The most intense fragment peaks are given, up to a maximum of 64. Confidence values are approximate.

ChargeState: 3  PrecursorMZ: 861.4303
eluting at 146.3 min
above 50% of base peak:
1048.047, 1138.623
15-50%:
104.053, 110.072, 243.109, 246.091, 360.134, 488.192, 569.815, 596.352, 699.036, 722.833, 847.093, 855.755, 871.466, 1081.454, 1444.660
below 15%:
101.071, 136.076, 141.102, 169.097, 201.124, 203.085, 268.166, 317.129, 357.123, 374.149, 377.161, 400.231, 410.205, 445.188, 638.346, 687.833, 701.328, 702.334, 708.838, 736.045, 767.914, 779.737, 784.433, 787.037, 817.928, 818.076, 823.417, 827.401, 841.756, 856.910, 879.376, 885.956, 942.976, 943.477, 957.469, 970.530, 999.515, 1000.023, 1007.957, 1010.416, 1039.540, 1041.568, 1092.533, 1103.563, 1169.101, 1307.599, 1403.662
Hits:
- [+43.0058]-AMNQPLNHMNLHPAVSSTPVPQR: very high, 99%
Modified residues: carbamylation on the N-terminus; Formula: C109H176N36O33S2; Calculated monoisotopic mass: 2581.2642 Da; Precursor mass error: +1.9 ppm; Bonds covered: 15 of 22; Protein match: WW domain-containing transcription regulator protein 1 (WWTR1, Q9GZV5)
Assigned peaks:
101.071	imm Q
104.053	imm M
110.072	imm H
141.102	PA-28 internal
169.097	PA internal
243.109	NQ internal
246.091	b2
268.166	PAV internal
360.134	b3
374.149	MNQ internal
400.231	y3
488.192	b4
569.815	y11(2+)
596.352	y5
638.346	y12(2+)
722.833	b12(2+)
779.737	y21(3+)
784.433	y7
823.417	y22(3+)
855.755	p-17(3+)
871.466	y8
885.956	y16(2+)
942.976	y17(2+)
943.477	y17(2+) isotope
970.530	y9
999.515	y18(2+)
1000.023	y18(2+) isotope
1039.540	y19-17(2+)
1041.568	y10
1048.047	y19(2+)
1103.563	y20-17(2+)
1138.623	y11
1169.101	y21(2+)
1307.599	b11
1444.660	b12

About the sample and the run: This one is from Homo sapiens. Conditions of this sample: material: cells; strain: 143B.TK- and its rho0 derivative (mixed); method: SILAC labelling, Q Exactive; silac mix: rho0 cells versus parental 143B.TK- cells. Digested with trypsin. The data were collected using HCD fragmentation.